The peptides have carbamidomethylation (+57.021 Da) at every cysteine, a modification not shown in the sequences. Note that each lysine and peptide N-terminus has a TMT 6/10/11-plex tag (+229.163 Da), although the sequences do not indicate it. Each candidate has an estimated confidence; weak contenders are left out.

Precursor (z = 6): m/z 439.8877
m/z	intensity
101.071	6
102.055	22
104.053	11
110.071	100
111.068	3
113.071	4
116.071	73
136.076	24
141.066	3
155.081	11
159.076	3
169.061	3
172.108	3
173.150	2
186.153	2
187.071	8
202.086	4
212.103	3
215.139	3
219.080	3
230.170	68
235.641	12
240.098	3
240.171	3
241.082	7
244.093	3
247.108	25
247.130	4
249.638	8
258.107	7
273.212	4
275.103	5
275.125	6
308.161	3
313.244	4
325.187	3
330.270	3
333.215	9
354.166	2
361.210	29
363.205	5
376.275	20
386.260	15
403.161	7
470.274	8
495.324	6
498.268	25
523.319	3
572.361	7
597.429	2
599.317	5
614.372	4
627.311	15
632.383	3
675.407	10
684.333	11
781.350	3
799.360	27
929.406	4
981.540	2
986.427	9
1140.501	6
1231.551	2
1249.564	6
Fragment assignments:
- y1 +P, 116.071
- b1 +M, 361.210
- b2 +H, 498.268
- b2^2, 249.638
- b3 +E, 627.311
- b4 +G, 684.333
- b5 +D, 799.360
- b5-H2O, 781.350
- a1, 333.215
- a2, 470.274
- a3, 599.317
- internal GT-H2O, 141.066
- internal GP, 155.081
- internal GT, 159.076
- internal EG-H2O, 169.061
- internal EG, 187.071
- internal GPG, 212.103
- internal GEG, 244.093
- internal HH-CO, 247.130
- internal HH, 275.125
- internal PGLG, 325.187
- internal HK, 495.324
- internal HHK, 632.383
- imm. E, 102.055
- imm. M, 104.053
- imm. H, 110.071
- cleaved tag, 230.170
Hits:
- MHEGDEGPGHHHKPGLGEGTP (90%)
Molecular formula: C107[13C]8H174N32[15N]2O35S
Calculated mass: 2633.2811 Da
Precursor error: +0.6 ppm
Intensity explained: 67%
Backbone bonds with an ion: 6 of 20
Protein: Protein S100-A9 (S100A9, P06702)
Protein positions: 94-114
Observed mass: 2633.283 Da

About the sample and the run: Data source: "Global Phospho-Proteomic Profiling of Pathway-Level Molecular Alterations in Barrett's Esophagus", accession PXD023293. The sample was prepared from Homo sapiens. Sample conditions: material: esophageal biopsy; multiplexed: Barrett's esophagus, paired adjacent normal and non-Barrett's control biopsies. The proteins had been digested by trypsin. The data come from Q Exactive HF-X. These are deconvoluted peaks, so an ion of higher charge, the precursor included, can appear at its 1+ m/z.